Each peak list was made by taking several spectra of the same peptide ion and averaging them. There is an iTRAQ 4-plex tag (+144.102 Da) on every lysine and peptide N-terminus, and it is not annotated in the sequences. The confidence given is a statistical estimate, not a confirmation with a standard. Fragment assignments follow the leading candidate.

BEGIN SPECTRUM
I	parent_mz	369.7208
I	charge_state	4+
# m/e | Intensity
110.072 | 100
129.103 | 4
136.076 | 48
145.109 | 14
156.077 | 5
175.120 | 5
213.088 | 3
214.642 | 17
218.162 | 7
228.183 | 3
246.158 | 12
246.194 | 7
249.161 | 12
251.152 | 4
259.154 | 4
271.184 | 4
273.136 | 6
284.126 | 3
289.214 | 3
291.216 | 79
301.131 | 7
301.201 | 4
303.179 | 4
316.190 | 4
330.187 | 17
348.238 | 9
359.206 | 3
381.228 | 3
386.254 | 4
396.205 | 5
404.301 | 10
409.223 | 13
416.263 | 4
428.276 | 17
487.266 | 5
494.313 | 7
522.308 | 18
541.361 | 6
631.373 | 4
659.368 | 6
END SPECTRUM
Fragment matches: [(291.216, "y1"), (428.276, "y2"), (214.642, "y2²⁺"), (541.361, "y3"), (271.184, "y3²⁺"), (246.158, "b1"), (409.223, "b2"), (522.308, "b3"), (659.368, "b4"), (330.187, "b4²⁺"), (218.162, "a1"), (381.228, "a2"), (494.313, "a3"), (631.373, "a4"), (251.152, "int. LH"), (273.136, "int. HY-CO"), (301.131, "int. HY"), (110.072, "Imm-H"), (136.076, "Imm-Y"), (145.109, "intact tag")]
Proposed sequence: TYLHYILHK
Confidence: 99%
Other possibilities: none in contention
Modified residues: only the fixed ones | Theoretical neutral mass: 1474.8540 Da | Bond coverage: 7 of 8

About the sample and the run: The specimen is from Plasmodium falciparum. Dissociation method: HCD.